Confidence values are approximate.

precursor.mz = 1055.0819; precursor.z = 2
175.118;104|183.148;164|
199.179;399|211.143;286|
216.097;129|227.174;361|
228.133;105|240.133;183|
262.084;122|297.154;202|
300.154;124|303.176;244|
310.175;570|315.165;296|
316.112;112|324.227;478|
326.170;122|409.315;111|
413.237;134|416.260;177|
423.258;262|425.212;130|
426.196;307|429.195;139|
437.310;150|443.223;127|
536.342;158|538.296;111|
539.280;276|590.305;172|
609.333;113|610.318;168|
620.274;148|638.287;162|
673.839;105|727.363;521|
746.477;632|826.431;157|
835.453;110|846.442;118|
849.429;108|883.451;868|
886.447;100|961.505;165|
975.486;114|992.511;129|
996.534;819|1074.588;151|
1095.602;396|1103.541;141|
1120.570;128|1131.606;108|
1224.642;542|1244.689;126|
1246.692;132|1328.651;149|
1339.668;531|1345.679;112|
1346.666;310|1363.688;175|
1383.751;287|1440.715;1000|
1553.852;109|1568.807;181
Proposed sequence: QSVQLAVHEQKDPLLIYK
ID confidence: 99%
Not ruled out: none found
Mods: none; Monoisotopic mass: 2108.1630 Da; Backbone bonds with an ion: 12 of 17; Protein match: Protein translocase subunit SecA (secA, A5F9W6); Position in protein: 976-993; Protein's organism: Flavobacterium johnsoniae; Observed mass: 2108.149 Da; Residues the ladder does not order: Q1-S2, A6-V7, K11-D12, P13-L14, Y17-K18
Identified fragments: {"b2": 216.097, "b3-H2O": 297.154, "y2": 310.175, "b3": 315.165, "internal PLL": 324.227, "internal DPL": 326.170, "y3": 423.258, "b4-H2O": 425.212, "b4-NH3": 426.196, "internal PLLI": 437.310, "b4": 443.223, "y4": 536.342, "b5-H2O": 538.296, "b5-NH3": 539.280, "b6-H2O": 609.333, "b6-NH3": 610.318, "b12-NH3++": 673.839, "y6": 746.477, "b8-NH3": 846.442, "b9-NH3": 975.486, "b9": 992.511, "b10-NH3": 1103.541, "b10": 1120.570, "y10": 1246.692, "b12-H2O": 1345.679, "b12-NH3": 1346.666, "b12": 1363.688, "y11": 1383.751, "y13": 1553.852}

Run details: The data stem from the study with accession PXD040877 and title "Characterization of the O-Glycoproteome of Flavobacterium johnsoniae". organism=Flavobacterium johnsoniae UW101. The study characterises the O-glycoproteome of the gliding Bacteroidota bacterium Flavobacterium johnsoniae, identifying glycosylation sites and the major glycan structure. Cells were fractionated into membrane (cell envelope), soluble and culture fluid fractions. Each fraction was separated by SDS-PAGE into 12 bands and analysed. Peptides were generated by digestion with trypsin. The spectra were recorded on Orbitrap Fusion Lumos.